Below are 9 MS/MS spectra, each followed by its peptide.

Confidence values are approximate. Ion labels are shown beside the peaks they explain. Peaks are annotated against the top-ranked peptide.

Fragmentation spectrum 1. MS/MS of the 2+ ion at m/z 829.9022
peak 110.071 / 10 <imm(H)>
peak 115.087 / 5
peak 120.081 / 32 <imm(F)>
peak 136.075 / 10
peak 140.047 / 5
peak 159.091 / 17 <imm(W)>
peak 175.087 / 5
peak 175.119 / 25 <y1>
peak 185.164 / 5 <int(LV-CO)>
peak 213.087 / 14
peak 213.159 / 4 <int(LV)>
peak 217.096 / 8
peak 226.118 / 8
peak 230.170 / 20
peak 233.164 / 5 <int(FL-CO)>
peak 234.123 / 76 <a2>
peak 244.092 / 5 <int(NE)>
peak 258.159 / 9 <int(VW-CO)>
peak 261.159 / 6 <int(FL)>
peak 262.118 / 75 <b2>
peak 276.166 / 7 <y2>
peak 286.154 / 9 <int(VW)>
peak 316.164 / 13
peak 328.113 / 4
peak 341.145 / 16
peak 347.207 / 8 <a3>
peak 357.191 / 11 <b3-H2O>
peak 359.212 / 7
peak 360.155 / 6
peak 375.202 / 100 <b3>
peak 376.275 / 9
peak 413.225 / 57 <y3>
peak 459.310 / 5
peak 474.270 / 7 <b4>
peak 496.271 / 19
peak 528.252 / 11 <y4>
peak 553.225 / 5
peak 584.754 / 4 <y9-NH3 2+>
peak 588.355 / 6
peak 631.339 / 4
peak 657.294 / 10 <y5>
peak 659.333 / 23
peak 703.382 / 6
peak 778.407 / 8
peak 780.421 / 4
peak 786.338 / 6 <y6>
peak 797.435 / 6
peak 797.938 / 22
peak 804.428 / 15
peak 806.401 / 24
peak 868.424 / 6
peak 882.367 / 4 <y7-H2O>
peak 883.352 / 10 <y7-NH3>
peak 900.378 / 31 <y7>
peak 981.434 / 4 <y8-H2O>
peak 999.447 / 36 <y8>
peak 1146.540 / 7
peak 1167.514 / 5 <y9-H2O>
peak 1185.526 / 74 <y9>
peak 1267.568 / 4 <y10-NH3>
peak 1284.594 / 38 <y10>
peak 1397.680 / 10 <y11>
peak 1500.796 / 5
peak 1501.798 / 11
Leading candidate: NFLVWVNEEDHTR
Confidence: high, 99%
Alternatives: nothing close
Chemical formula: C74H107N21O23
Precursor neutral mass: 1657.790 Da

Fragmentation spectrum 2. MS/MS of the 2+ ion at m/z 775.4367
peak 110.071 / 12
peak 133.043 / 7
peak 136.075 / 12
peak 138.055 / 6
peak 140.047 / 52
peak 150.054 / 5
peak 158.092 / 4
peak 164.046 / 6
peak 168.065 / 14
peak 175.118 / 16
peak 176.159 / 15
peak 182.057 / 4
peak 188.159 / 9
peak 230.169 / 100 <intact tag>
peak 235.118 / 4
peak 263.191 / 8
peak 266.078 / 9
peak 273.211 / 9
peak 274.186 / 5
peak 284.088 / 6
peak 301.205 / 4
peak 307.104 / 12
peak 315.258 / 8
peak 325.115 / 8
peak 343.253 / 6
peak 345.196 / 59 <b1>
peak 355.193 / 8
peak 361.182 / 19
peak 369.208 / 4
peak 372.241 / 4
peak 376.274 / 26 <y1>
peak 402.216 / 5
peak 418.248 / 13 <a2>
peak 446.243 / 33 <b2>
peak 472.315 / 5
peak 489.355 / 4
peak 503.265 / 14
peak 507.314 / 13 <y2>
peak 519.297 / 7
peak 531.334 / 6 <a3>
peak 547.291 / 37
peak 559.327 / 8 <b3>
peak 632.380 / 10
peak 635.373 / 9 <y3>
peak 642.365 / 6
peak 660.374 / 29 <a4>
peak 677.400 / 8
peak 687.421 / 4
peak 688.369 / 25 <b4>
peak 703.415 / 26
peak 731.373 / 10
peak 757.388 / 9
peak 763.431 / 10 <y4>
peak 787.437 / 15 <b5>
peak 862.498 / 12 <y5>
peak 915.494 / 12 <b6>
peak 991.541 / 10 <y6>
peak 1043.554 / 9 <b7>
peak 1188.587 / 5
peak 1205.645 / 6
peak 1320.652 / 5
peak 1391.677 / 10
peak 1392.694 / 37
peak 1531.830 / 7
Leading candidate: [TMT6plex]-DTIEVQQMK[TMT6plex]
Confidence: high, 99%
Alternatives: nothing close
Chemical formula: C61[13C]8H118N14[15N]2O21S
Precursor neutral mass: 1548.859 Da

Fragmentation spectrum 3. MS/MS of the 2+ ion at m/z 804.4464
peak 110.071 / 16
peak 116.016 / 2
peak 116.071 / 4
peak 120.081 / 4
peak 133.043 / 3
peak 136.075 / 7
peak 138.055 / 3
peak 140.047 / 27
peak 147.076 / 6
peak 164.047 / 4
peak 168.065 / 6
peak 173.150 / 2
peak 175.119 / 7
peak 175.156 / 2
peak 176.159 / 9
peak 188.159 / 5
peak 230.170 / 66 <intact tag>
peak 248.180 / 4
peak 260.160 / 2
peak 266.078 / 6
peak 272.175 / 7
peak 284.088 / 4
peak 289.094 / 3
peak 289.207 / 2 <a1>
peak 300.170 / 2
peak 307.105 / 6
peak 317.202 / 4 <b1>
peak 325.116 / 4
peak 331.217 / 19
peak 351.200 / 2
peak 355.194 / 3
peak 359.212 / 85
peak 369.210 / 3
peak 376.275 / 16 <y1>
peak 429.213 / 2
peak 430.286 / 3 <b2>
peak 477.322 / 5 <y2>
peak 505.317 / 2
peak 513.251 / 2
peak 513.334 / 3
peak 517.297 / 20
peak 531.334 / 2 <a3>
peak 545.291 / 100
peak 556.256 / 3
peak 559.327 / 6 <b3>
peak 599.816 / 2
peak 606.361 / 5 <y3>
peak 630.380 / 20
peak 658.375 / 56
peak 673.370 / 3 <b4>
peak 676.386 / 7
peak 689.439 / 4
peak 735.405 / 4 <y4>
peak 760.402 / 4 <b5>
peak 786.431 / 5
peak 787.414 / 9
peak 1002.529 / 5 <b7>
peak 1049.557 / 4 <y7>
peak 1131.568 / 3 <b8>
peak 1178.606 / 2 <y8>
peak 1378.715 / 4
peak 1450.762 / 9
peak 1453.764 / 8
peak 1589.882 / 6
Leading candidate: [TMT6plex]-SLENSLEETK[TMT6plex]
Confidence: fairly high, 90%
Alternatives: nothing close
Chemical formula: C63[13C]8H120N14[15N]2O25
Precursor neutral mass: 1606.878 Da

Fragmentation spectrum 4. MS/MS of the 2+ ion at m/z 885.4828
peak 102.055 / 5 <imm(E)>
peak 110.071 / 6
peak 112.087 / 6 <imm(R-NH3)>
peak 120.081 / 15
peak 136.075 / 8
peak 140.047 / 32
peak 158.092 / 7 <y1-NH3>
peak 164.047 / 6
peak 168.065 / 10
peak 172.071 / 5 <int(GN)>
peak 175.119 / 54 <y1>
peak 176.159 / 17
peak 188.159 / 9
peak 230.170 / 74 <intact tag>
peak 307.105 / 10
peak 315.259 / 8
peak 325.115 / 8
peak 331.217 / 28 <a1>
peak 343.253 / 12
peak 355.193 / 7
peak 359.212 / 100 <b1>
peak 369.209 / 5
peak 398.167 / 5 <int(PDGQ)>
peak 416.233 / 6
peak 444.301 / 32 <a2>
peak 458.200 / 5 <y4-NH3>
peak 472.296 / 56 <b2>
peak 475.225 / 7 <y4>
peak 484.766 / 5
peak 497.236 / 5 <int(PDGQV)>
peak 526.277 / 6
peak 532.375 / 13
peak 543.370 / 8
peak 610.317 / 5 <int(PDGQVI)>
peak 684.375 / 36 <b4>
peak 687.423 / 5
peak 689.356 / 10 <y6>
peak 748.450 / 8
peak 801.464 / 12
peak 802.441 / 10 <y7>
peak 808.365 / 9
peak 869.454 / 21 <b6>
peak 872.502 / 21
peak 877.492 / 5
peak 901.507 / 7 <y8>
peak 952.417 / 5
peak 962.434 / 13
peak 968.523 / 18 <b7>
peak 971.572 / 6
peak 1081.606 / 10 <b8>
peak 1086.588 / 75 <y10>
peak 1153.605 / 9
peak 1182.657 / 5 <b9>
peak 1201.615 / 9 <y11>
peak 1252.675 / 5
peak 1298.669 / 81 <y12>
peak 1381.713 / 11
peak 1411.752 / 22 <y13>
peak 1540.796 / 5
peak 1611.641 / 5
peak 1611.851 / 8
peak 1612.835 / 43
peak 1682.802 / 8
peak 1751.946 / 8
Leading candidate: [TMT6plex]-ELPDGQVITIGNER
Confidence: high, 99%
Alternatives: nothing close
Chemical formula: C73[13C]4H129N20[15N]O26
Precursor neutral mass: 1768.951 Da

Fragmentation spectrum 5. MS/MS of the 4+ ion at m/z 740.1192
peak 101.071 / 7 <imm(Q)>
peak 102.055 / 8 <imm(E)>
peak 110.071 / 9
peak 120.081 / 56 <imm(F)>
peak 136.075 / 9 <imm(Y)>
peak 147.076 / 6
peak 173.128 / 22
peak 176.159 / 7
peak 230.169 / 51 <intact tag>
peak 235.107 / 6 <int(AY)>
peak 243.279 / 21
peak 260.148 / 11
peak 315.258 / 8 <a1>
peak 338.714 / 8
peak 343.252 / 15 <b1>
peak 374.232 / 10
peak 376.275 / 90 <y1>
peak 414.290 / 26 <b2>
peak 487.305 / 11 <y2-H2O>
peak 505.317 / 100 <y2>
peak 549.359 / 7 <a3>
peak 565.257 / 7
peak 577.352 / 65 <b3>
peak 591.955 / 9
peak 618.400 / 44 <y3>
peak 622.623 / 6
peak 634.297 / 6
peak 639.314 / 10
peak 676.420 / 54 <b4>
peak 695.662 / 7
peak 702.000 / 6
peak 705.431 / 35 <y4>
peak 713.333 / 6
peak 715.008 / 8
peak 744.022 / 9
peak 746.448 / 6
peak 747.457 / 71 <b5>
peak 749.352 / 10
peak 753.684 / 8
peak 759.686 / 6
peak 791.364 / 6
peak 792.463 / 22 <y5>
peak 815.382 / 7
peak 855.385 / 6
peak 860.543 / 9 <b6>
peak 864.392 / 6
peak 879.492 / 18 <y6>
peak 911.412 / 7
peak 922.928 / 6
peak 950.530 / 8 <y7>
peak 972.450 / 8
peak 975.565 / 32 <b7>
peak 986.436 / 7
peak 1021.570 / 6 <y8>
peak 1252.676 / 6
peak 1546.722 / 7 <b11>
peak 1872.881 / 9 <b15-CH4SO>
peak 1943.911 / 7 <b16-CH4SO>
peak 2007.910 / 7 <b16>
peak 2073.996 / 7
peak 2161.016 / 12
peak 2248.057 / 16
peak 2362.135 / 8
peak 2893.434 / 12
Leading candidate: [TMT6plex]-LAYVALDFEQEM[Oxidation]ATAAASSSLEK[TMT6plex], carrying a calcium ion in place of two protons (+37.947 Da) at an undetermined site
Confidence: fairly high, 90%
Alternatives: nothing close
Precursor neutral mass: 2956.448 Da

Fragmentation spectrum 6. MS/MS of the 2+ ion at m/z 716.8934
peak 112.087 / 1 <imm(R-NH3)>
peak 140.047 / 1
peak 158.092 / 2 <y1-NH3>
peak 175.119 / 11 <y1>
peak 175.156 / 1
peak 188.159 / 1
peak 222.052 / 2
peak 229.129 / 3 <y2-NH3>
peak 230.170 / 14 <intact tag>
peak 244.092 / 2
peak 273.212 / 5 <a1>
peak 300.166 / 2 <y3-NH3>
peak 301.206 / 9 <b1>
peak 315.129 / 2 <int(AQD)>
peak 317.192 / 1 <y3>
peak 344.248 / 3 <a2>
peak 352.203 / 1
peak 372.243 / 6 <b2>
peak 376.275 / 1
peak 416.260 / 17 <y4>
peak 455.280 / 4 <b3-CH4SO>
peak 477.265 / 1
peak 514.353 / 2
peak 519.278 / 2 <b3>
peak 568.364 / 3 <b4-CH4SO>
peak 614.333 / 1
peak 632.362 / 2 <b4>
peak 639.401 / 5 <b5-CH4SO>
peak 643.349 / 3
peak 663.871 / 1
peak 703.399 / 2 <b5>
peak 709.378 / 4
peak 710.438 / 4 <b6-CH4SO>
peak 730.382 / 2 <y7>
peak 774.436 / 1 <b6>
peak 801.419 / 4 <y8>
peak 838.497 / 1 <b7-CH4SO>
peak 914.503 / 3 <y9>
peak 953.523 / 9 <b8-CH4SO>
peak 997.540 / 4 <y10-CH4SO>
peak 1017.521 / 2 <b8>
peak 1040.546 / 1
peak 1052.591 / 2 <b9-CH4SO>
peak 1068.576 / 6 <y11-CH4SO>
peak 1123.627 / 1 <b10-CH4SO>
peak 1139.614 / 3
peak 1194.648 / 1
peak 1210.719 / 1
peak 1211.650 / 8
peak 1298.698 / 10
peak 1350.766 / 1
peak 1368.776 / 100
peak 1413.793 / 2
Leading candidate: [TMT6plex]-AAM[Oxidation]LAAQDVAAR
Confidence: high, 99%
Alternatives: nothing close
Chemical formula: C57[13C]4H106N17[15N]O19S
Precursor neutral mass: 1431.772 Da

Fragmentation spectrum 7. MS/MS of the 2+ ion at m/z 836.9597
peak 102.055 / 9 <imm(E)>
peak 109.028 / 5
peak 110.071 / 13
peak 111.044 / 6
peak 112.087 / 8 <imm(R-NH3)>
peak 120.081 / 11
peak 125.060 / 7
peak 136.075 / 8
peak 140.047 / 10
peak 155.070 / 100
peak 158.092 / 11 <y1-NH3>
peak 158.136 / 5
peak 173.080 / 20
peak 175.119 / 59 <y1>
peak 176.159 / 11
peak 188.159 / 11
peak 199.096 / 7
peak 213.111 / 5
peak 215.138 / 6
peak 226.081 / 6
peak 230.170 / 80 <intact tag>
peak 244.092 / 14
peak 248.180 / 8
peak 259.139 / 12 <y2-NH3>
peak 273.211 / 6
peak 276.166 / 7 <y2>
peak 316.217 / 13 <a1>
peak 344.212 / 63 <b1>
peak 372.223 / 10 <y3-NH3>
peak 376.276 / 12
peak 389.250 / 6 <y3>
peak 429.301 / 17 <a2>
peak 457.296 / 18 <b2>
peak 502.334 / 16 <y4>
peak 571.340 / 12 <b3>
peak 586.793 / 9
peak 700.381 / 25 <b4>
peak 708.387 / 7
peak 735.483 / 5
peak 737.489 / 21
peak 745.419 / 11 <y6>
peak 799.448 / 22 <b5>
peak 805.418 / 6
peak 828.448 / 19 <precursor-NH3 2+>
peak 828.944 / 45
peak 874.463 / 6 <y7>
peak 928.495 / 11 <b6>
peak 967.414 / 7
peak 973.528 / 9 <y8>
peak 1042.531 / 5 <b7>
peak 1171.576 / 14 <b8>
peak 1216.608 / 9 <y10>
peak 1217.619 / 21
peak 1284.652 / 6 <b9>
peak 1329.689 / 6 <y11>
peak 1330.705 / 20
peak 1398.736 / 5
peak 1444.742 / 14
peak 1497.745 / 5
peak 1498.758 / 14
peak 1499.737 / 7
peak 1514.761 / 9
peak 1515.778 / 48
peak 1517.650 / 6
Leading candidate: [TMT6plex]-NINEVENQ[Deamidated]ILTR
Confidence: high, 98%
Alternatives: nothing close
Chemical formula: C68[13C]4H122N19[15N]O25
Precursor neutral mass: 1671.905 Da

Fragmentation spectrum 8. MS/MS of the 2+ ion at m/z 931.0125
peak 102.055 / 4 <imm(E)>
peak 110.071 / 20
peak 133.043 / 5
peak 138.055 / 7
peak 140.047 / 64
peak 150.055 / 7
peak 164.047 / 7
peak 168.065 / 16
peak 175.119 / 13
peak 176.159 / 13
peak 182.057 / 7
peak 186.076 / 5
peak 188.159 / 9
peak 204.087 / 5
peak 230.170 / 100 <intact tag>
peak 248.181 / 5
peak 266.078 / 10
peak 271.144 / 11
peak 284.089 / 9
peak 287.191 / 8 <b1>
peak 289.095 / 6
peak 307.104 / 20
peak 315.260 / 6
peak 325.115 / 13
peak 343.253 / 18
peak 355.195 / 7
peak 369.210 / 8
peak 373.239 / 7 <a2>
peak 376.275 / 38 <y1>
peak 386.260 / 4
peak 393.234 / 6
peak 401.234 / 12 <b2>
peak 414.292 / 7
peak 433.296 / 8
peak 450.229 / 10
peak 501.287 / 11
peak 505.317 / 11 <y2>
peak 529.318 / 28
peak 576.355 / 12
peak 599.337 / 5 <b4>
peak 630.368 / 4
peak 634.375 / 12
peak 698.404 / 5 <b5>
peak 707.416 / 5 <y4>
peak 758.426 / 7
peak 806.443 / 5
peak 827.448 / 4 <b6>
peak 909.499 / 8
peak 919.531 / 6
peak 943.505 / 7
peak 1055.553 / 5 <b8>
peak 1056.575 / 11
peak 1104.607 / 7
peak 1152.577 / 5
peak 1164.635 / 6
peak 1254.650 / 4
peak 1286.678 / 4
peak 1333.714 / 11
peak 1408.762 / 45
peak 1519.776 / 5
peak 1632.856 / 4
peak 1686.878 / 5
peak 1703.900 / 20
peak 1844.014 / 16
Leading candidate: [TMT6plex]-GNPTVEVEVTTEK[TMT6plex]
Confidence: fairly high, 90%
Alternatives: nothing close
Chemical formula: C75[13C]8H139N17[15N]2O28
Precursor neutral mass: 1860.010 Da

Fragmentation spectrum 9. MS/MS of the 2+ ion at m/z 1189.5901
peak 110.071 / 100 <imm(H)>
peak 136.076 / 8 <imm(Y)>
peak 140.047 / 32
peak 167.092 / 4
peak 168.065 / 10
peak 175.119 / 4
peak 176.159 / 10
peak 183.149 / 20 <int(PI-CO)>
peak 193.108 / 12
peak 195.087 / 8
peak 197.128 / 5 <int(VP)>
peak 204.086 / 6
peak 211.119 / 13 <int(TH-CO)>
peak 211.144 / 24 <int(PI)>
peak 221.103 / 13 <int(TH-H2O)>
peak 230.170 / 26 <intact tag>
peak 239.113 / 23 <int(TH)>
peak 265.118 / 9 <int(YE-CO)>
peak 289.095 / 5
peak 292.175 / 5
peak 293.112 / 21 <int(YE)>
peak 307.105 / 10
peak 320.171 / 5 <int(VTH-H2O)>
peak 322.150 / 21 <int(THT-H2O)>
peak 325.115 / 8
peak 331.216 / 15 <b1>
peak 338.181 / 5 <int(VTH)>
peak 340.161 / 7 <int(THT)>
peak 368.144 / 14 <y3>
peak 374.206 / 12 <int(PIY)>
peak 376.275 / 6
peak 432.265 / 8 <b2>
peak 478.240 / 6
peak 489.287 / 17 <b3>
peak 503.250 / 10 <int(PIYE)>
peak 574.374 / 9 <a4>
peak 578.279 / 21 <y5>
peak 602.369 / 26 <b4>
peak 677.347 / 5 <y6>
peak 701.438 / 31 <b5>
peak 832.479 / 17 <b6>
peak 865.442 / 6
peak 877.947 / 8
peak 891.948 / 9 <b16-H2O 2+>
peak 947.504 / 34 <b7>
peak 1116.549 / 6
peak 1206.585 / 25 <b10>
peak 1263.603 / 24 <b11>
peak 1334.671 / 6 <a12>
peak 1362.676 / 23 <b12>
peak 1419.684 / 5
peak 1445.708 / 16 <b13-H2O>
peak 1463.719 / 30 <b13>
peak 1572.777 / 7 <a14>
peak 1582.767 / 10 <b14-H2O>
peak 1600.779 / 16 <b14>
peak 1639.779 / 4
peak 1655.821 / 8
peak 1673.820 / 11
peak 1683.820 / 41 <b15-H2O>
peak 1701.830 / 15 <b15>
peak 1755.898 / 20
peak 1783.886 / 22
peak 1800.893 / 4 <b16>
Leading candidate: [TMT6plex]-TTGIVMDSGDGVTHTVPIYEG
Confidence: high, 99%
Alternatives: nothing close
Chemical formula: C100[13C]4H165N24[15N]O36S
Precursor neutral mass: 2377.166 Da

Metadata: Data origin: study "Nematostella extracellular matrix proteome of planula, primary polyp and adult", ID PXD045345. Derived from Nematostella vectensis. The protein sample was treated with trypsin for digestion. Instrument used: Q Exactive.